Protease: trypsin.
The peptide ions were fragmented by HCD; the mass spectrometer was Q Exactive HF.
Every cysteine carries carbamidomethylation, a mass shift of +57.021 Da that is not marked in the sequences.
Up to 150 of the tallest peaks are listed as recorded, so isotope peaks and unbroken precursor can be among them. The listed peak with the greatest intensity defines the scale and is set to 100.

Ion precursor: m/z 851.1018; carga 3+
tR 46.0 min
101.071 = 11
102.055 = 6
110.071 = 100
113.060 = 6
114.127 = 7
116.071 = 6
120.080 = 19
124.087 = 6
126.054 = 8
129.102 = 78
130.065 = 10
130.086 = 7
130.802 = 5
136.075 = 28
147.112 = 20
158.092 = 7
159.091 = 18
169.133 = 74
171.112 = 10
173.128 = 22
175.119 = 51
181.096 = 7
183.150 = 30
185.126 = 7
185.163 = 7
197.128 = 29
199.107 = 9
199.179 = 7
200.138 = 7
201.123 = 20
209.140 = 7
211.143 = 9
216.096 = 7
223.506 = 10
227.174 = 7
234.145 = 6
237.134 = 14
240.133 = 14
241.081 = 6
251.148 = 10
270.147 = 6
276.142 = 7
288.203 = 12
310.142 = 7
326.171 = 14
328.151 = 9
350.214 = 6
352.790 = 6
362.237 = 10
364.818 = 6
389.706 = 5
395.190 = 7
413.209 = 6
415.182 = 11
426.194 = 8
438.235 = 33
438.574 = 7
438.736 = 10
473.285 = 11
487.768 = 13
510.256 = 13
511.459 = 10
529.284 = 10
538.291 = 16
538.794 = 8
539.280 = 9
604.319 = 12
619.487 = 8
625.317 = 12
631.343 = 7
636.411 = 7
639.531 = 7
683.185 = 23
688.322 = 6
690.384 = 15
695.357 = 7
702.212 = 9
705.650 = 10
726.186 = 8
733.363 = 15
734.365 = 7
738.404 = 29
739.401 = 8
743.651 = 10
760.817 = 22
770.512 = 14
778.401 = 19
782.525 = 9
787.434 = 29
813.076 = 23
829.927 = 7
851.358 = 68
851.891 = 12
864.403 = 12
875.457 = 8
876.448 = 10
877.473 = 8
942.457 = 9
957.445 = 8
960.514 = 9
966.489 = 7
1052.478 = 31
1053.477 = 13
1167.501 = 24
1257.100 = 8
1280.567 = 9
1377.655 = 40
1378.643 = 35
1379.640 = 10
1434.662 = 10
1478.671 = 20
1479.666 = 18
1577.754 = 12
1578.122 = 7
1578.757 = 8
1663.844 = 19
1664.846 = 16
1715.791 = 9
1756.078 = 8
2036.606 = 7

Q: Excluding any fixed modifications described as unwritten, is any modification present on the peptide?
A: No modifications to list.

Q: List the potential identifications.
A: VPPTESIIHVTPLDSTMEMGQLR (very strong)

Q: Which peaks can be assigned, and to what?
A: 101.071 Q immonium; 102.055 E immonium; 110.071 H immonium; 158.092 y1-NH3+; 169.133 a2+; 175.119 y1+; 197.128 b2+; 288.203 y2+; 326.171 internal PLD; 328.151 internal PTE; 415.182 internal PTES; 473.285 y4+; 487.768 b9++; 604.319 y5+; 625.317 internal PPTESI; 733.363 y6+; 734.365 y6+ isotope; 864.403 y7+; 1052.478 y9+; 1053.477 y9+ isotope; 1167.501 y10+; 1377.655 y12+; 1478.671 y13+; 1479.666 y13+ isotope; 1577.754 y14+; 1578.757 y14+ isotope

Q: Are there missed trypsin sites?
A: Count: 0.